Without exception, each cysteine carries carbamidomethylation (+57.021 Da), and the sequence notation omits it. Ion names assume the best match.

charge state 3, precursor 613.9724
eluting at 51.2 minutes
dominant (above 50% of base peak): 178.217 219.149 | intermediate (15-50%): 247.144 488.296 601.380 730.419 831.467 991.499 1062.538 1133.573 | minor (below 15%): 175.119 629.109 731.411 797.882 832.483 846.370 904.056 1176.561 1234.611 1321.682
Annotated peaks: y1 (175.119) | a2 (219.149) | b2 (247.144) | y3 (488.296) | y4 (601.380) | y5 (730.419) | y6 (831.467) | y7 (991.499) | y8 (1062.538) | y9 (1133.573) | y10 (1234.611)
Candidate: VFSANSTAACTELAK(gg)R - confident, 99%
Formula: C76H126N24O27S; Error: +0.5 ppm; Cleavages seen: 10 of 15; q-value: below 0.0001; Protein: Phosphoribosyl pyrophosphate synthase-associated protein 1 (PRPSAP1, Q14558); Protein positions: 10-25; Protein's organism: Homo sapiens; Precursor neutral mass: 1838.895 Da

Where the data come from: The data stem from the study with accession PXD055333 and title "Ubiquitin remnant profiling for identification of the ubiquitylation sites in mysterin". Source species: Homo sapiens. Recorded for this sample: strain: HEK293T; material: cells; genotype: mysterin RING finger and RZ finger mutant (H4014N/H4509A) overexpression; extract: K-ε-GG ubiquitin remnant peptide enrichment. enzyme=trypsin. Instrument and fragmentation method: Orbitrap Fusion Lumos, HCD.